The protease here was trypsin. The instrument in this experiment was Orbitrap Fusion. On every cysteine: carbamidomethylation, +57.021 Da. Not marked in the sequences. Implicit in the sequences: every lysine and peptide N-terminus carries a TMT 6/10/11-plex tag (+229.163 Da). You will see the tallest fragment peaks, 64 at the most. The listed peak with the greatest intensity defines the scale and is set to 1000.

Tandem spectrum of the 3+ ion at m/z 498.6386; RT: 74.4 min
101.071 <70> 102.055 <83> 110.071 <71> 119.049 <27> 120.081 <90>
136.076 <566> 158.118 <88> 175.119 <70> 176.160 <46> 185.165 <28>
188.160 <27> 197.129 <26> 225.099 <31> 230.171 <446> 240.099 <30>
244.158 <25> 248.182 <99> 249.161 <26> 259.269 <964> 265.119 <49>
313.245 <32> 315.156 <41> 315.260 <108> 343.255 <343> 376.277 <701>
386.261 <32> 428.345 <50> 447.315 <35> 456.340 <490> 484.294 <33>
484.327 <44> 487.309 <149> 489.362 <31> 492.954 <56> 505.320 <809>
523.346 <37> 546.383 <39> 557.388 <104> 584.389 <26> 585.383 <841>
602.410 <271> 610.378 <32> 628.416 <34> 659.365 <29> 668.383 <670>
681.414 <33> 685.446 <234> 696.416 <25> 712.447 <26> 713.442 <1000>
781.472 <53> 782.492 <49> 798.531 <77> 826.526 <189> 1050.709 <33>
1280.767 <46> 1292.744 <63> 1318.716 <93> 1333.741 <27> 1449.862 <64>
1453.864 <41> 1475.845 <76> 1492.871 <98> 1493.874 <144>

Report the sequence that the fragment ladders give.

From precursor m/z 498.6386 and charge 3+, the neutral mass comes to 1492.894 Da.

y series | from C-terminus | start H2O + H+ (19.018):
y1 376.277: +357.259 = K(+229.16)
y2 505.320: +129.043 = E
y3 668.383: +163.063 = Y
y4 781.472: +113.089 = L/I
Going from the last y ion to the whole peptide (MH+): 712.43 = an open gap

b ladder as read from the N-terminus, with a proton (1.007) as the base:
b1 343.255: +342.248 = L/I with the terminal +229.16
b2 456.340: +113.085 = L/I
b3 585.383: +129.043 = E
b4 713.442: +128.059 = Q
b5 826.526: +113.084 = L/I
The whole peptide (MH+ - H2O) lies 649.36 above the last b ion, matching an open gap

The matched sequence, LLEQLYEK, has a theoretical mass of 1492.891 Da. The masses do not tell L from I, so that choice is not read from the ladders.

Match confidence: secure
Matched peaks: [(101.071, "immonium Q"), (102.055, "immonium E"), (136.076, "immonium Y"), (230.171, "cleaved tag"), (244.158, "y2-18(2+)"), (315.260, "a1"), (343.255, "b1"), (376.277, "y1"), (428.345, "a2"), (456.340, "b2"), (487.309, "y2-18"), (505.320, "y2"), (557.388, "a3"), (585.383, "b3"), (668.383, "y3"), (685.446, "a4"), (696.416, "b4-17"), (713.442, "b4"), (781.472, "y4"), (798.531, "a5"), (826.526, "b5")]